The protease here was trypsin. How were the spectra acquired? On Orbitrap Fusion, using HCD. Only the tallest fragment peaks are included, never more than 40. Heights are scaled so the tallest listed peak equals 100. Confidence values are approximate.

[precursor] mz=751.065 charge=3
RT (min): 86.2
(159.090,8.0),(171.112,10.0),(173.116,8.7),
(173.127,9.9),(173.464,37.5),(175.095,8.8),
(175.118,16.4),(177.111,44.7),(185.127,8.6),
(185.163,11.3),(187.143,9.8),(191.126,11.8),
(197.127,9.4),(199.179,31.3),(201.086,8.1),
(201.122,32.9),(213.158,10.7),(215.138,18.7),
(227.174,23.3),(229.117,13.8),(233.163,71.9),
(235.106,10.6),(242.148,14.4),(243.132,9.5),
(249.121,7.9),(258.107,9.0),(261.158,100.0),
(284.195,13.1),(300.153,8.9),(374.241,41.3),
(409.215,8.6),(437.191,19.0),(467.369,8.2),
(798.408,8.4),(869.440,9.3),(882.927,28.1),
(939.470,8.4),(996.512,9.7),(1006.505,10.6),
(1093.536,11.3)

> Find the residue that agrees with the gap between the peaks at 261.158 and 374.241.
The separation is 113.083, consistent with leucine or isoleucine (L/I) at residue mass 113.084.

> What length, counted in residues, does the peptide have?
19 residues.

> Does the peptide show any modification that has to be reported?
Negative.

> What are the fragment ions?
175.118 y1 +R, 409.215 y3 +FS, 798.408 y6 +ELF, 869.440 y7 +A, 1006.505 y8 +H, 1093.536 y9 +S, 882.927 y15++, 939.470 y16++ +I, 261.158 b2 +IF, 374.241 b3 +L, 233.163 a2, 173.127 LS-CO internal, 187.143 IT-CO internal, 197.127 IT-H2O internal, 199.179 LI-CO internal, 201.086 AE internal, 201.122 LS internal, 215.138 IT internal, 227.174 LI internal, 235.106 FS internal, 243.132 EL internal, 258.107 EQ internal

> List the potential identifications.
IFLITAEQELSHAELFFSR, probability 0.99

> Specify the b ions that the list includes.
b2 and b3.

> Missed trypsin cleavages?
No, none.

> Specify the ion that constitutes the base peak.
The peak at m/z 261.158 is assigned to b2, which represents the first 2 residues (IF), charge 1+.

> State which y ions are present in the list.
y1, y3, y6, y7, y8, y9, y15 and y16.